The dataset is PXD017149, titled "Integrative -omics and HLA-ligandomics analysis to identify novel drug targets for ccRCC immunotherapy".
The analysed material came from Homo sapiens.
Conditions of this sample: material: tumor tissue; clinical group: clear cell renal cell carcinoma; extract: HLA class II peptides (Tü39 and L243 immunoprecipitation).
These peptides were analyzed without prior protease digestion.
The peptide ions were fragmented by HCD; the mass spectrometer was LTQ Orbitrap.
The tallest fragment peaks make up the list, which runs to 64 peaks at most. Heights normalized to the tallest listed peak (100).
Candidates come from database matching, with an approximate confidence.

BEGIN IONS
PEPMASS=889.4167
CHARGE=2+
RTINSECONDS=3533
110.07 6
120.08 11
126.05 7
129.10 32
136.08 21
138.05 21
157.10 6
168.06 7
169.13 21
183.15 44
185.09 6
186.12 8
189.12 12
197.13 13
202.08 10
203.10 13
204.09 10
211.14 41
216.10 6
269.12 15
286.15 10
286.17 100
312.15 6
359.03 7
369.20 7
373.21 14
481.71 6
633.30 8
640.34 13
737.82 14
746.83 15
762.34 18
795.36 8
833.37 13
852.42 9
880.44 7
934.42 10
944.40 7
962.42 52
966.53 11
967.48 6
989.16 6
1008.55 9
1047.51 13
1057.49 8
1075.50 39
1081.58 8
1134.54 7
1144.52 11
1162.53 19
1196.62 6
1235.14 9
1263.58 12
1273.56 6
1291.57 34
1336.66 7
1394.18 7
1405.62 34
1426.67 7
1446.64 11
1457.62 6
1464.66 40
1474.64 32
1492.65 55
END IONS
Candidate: ERPSYEAELSENSPIG
Chance of being right: 0.99
Competing matches: none in contention
Modified residues: none | Calculated monoisotopic mass: 1776.8166 Da | Mass error: +1.3 ppm | Bonds covered: 11 of 15 | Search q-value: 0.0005 | Protein: Protocadherin-1 (PCDH1, Q08174) | Location: 281-296 | Observed mass: 1776.819 Da
Peak assignments:
  286.17 y3
  1492.65 b13
  962.42 b8
  183.15 internal PI-CO
  211.14 internal PI
  1464.66 a13
  1075.50 b9
  1291.57 b11
  1405.62 b12
  1474.64 b13-H2O
  136.08 immonium Y
  1162.53 b10
  762.34 b6
  746.83 b13 2+
  269.12 b2-NH3
  737.82 b13-H2O 2+
  373.21 y4
  833.37 b7
  189.12 y2
  1263.58 a11
  1144.52 b10-H2O
  286.15 b2
  202.08 internal NS
  934.42 a8
  1057.49 b9-H2O
  795.36 b14 2+
  633.30 b5
  944.40 b8-H2O
  1134.54 a10
  481.71 b8 2+
  157.10 internal PS-CO
  185.09 internal PS
  1273.56 b11-H2O